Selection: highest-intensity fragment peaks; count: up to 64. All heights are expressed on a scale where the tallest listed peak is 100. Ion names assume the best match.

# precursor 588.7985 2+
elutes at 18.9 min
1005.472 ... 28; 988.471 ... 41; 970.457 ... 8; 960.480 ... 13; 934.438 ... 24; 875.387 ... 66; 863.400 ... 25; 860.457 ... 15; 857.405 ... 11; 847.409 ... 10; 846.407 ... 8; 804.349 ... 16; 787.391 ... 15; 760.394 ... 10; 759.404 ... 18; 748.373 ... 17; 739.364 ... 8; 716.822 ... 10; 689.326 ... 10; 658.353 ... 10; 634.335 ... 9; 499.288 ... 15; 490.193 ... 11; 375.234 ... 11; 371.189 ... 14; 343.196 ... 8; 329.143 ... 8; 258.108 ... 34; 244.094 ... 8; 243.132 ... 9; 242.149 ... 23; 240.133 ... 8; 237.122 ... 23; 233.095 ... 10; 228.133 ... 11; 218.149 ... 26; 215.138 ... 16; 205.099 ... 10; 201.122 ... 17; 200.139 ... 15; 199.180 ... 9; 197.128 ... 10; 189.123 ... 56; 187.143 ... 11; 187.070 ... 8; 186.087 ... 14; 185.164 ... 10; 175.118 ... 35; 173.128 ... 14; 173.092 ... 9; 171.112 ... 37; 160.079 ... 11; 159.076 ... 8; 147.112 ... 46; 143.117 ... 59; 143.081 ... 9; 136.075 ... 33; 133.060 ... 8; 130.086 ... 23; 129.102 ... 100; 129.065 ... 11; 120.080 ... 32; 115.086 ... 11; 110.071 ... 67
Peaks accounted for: 189.123 y(2) +VA, 233.095 b(2) +MT, 490.193 b(4) +QE, 689.326 b(6) +KA, 804.349 b(7) +D, 875.387 b(8) +A, 988.471 b(9) +I, 970.457 b(9)-H2O, 205.099 a(2), 960.480 a(9)
Candidate peptides:
1. MTQEKADAIVA, high
Modifications: none; Molecular formula: C49H85N13O18S; Calculated mass: 1175.5856 Da; Precursor error: -2.7 ppm; Bonds covered: 6 of 10; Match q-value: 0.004; Observed mass: 1175.582 Da; Order not fixed by the main ion series: M1-T2, Q3-E4, K5-A6, V10-A11
Likely interfering peptide: GIAADNC[+57.0215]VTVR (2+), giving 171.112 b(2), 175.118 y(1), 242.149 b(3), 375.234 y(3), 634.335 y(5), 748.373 y(6), 863.400 y(7), 934.438 y(8), 1005.472 y(9)

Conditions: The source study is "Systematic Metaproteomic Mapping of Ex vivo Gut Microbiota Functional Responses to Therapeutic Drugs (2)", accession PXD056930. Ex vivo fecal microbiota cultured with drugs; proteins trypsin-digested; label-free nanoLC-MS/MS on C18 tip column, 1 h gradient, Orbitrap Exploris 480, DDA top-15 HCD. Recorded for this sample: organism: human gut metagenome; material: feces (ex vivo cultured gut microbiota). The digestion used trypsin. Precursors were fragmented using HCD; instrument: Orbitrap Exploris 480.